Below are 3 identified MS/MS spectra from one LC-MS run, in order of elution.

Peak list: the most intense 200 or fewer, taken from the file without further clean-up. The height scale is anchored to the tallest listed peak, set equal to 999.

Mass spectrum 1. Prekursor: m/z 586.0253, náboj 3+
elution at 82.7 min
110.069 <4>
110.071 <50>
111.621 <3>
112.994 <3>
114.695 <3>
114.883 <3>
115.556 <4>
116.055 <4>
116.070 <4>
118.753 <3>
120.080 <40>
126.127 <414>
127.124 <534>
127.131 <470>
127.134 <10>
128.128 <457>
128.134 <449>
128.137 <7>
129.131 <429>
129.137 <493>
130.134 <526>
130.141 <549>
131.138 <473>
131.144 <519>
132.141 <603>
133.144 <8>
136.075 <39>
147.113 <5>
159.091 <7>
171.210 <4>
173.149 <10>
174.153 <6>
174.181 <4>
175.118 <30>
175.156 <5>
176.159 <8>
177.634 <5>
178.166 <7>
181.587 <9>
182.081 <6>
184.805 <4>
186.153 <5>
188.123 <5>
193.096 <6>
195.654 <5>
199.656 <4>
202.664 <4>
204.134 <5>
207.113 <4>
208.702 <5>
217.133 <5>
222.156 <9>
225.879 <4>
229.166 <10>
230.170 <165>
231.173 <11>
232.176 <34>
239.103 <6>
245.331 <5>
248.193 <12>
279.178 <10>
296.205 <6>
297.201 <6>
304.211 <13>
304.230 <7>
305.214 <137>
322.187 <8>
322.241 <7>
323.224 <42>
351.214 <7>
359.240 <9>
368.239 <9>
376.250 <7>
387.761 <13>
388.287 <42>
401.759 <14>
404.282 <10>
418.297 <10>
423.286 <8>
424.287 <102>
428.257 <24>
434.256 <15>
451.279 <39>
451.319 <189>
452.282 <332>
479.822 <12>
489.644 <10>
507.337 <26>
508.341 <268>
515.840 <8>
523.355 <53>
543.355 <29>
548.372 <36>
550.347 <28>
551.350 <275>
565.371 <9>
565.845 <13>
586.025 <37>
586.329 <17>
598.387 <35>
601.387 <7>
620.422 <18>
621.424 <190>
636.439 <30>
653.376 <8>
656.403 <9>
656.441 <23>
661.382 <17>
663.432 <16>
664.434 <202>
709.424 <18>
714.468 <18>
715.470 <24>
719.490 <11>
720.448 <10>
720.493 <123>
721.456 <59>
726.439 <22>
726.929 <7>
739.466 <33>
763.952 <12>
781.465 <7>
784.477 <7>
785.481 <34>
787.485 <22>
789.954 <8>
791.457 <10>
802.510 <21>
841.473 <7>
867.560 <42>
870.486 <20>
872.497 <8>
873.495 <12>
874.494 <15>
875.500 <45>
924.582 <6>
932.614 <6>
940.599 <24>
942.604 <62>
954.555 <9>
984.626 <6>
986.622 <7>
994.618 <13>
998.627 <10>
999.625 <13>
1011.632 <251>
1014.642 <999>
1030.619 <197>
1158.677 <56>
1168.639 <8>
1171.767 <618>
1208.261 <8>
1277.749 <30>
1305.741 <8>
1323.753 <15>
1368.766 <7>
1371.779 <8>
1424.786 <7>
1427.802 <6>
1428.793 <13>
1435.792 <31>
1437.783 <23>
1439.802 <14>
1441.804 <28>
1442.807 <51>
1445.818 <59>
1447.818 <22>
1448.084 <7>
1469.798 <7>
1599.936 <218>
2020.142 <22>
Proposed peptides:
* (tmtpro)-RVLELDQFK(tmtpro), probability 90%
Calculated monoisotopic mass: 1755.0540 Da
Error: +0.0 ppm
Order not shown by the fragments: R1-E4
Assigned peaks:
m/z 120.08: imm F
m/z 126.13: reporter
m/z 127.12: reporter
m/z 127.13: reporter
m/z 127.13: reporter
m/z 128.13: reporter
m/z 128.13: reporter
m/z 128.14: reporter
m/z 129.13: reporter
m/z 129.14: reporter
m/z 130.13: reporter
m/z 130.14: reporter
m/z 131.14: reporter
m/z 131.14: reporter
m/z 132.14: reporter
m/z 133.14: reporter
m/z 305.21: whole tag
m/z 401.76: b4^2
m/z 451.32: y1
m/z 543.36: b2-NH3
m/z 586.03: p^3
m/z 598.39: y2
m/z 653.38: b8^2
m/z 656.44: b3-NH3
m/z 709.42: y3-NH3
m/z 726.44: y3
m/z 785.48: b4-NH3
m/z 802.51: b4
m/z 841.47: y4
m/z 954.56: y5
m/z 1030.62: b6
m/z 1158.68: b7
m/z 1277.75: y8-H2O
m/z 1305.74: b8

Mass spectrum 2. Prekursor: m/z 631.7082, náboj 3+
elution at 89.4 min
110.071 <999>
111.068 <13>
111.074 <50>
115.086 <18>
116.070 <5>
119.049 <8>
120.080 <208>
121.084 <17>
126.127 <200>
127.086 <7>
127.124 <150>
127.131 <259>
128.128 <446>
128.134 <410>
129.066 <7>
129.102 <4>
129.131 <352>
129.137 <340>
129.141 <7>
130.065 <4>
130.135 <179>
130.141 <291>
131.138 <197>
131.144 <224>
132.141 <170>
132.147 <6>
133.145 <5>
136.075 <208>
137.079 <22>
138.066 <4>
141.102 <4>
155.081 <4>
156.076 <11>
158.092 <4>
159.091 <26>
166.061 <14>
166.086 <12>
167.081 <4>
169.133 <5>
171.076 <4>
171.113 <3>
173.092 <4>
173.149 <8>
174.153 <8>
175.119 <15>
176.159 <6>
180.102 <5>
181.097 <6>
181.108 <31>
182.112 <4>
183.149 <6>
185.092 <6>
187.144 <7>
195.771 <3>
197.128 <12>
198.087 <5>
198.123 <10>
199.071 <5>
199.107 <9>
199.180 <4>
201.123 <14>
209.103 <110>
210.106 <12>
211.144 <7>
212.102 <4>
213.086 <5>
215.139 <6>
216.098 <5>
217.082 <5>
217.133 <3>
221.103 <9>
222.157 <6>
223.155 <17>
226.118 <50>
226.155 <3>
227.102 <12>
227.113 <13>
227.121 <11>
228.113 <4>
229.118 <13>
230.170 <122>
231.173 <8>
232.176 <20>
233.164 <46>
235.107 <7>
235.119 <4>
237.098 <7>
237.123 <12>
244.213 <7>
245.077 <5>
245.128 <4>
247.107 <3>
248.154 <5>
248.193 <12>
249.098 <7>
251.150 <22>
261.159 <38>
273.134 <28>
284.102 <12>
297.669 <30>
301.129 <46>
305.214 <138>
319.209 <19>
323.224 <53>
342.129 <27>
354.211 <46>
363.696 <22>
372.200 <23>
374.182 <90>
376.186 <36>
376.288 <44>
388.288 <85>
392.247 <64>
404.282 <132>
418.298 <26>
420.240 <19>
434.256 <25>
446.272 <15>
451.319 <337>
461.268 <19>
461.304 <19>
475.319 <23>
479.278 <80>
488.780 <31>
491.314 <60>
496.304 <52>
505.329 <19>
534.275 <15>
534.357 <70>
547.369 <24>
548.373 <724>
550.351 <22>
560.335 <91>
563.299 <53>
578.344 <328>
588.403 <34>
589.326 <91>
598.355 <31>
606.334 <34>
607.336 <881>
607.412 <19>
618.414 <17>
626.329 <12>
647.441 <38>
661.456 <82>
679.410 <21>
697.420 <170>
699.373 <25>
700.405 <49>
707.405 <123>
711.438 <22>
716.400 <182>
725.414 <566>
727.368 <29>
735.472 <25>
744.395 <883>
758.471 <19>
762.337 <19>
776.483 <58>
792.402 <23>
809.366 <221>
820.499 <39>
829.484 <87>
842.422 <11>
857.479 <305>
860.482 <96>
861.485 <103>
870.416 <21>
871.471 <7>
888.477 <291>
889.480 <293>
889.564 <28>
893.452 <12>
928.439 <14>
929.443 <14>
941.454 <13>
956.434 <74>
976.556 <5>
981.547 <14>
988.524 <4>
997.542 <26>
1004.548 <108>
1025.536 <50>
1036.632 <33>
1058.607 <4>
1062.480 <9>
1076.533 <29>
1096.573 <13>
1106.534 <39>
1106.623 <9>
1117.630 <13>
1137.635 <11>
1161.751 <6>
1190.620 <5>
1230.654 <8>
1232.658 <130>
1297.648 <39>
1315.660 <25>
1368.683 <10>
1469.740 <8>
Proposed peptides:
* (tmtpro)-SSQHLFLDLPK(tmtpro), probability 99%
Calculated monoisotopic mass: 1892.1017 Da
Error: +0.6 ppm
Order not shown by the fragments: none
Assigned peaks:
m/z 110.07: imm H
m/z 111.07: imm H iso1
m/z 120.08: imm F
m/z 121.08: imm F iso1
m/z 126.13: reporter
m/z 127.12: reporter
m/z 127.13: reporter
m/z 128.13: reporter
m/z 128.13: reporter
m/z 129.13: reporter
m/z 129.14: reporter
m/z 129.14: reporter
m/z 130.14: reporter
m/z 130.14: reporter
m/z 131.14: reporter
m/z 131.14: reporter
m/z 132.14: reporter
m/z 132.15: reporter
m/z 133.15: reporter
m/z 183.15: internal LP-CO
m/z 198.09: internal SQ-H2O
m/z 201.12: internal LD-CO
m/z 211.14: internal LP
m/z 216.10: internal SQ
m/z 223.16: internal HL-CO
m/z 229.12: internal LD
m/z 233.16: internal LF-CO
m/z 251.15: internal HL
m/z 261.16: internal LF
m/z 305.21: whole tag
m/z 363.70: b4-H2O^2
m/z 376.19: internal FLD
m/z 392.25: b1
m/z 420.24: b5-H2O^2
m/z 451.32: y1
m/z 461.27: b2-H2O
m/z 479.28: b2
m/z 548.37: y2
m/z 589.33: b3-H2O
m/z 607.34: b3
m/z 661.46: y3
m/z 716.40: a4
m/z 727.37: b4-NH3
m/z 744.40: b4
m/z 758.47: y4-H2O
m/z 776.48: y4
m/z 829.48: a5
m/z 857.48: b5
m/z 889.56: y5
m/z 976.56: a6
m/z 1004.55: b6
m/z 1036.63: y6
m/z 1117.63: b7
m/z 1232.66: b8

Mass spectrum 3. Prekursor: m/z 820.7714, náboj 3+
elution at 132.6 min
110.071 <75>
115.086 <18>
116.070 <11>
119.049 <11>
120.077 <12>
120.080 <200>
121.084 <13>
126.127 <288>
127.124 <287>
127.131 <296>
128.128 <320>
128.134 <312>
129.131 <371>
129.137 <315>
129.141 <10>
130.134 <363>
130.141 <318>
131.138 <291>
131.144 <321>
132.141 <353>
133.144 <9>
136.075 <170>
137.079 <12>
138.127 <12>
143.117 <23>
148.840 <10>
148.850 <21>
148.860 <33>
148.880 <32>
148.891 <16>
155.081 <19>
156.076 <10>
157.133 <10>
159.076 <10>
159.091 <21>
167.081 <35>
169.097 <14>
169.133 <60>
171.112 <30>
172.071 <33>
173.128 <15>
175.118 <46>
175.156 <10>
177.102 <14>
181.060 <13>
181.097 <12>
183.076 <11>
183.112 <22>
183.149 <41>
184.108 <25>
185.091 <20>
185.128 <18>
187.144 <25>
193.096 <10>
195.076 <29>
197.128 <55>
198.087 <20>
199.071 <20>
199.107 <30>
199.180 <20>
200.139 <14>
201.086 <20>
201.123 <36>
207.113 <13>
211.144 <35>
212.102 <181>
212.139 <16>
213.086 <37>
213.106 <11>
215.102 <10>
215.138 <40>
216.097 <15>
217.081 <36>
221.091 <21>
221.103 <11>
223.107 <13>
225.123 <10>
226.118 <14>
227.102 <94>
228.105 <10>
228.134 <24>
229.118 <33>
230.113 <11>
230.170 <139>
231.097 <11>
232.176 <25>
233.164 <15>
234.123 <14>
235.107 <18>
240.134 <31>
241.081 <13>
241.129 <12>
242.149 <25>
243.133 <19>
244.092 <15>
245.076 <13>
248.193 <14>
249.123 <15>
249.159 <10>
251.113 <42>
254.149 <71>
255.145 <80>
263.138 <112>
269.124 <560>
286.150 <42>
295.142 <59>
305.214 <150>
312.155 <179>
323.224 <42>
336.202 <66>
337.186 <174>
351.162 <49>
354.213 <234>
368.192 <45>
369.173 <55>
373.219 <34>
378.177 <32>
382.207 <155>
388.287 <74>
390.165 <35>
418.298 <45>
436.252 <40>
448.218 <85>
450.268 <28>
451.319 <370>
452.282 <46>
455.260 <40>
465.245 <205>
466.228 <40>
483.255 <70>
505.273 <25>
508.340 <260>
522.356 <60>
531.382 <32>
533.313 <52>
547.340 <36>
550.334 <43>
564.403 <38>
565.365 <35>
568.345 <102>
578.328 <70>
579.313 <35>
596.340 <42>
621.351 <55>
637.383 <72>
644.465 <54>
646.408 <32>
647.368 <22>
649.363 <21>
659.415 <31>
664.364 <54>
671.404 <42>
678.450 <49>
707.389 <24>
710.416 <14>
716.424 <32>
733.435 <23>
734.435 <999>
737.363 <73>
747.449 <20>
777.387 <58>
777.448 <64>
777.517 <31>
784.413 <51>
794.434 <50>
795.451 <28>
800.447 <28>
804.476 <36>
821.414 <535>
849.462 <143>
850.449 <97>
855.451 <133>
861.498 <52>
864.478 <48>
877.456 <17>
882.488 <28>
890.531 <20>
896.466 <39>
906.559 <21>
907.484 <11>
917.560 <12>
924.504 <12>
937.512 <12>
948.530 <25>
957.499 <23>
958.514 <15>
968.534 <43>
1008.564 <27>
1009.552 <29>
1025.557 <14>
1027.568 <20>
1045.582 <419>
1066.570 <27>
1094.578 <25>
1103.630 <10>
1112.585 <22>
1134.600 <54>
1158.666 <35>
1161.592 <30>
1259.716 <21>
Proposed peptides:
* (tmtpro)-MLDLLEDFLEHEGYK(tmtpro), probability 90%
Calculated monoisotopic mass: 2459.2903 Da
Error: +0.8 ppm
Order not shown by the fragments: L2-D3, E6-D7, F8-E10, G13-Y14
Assigned peaks:
m/z 110.07: imm H
m/z 120.08: imm F
m/z 121.08: imm F iso1
m/z 126.13: reporter
m/z 127.12: reporter
m/z 127.13: reporter
m/z 128.13: reporter
m/z 128.13: reporter
m/z 129.13: reporter
m/z 129.14: reporter
m/z 129.14: reporter
m/z 130.13: reporter
m/z 130.14: reporter
m/z 131.14: reporter
m/z 131.14: reporter
m/z 132.14: reporter
m/z 133.14: reporter
m/z 136.08: imm Y
m/z 137.08: imm Y iso1
m/z 305.21: whole tag
m/z 336.20: y3^2
m/z 436.25: b1
m/z 451.32: y1
m/z 664.36: b3
m/z 671.40: y3
m/z 777.45: b4
m/z 800.45: y4
m/z 890.53: b5
m/z 937.51: y5
m/z 1134.60: b7

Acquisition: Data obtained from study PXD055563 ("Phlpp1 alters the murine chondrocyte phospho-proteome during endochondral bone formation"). The sample derives from Mus musculus. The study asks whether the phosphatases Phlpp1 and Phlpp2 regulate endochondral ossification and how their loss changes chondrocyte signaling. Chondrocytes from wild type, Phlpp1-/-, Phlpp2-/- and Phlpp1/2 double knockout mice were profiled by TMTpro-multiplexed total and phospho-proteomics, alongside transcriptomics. Protease: trypsin. Acquisition instrument: Orbitrap Fusion Lumos.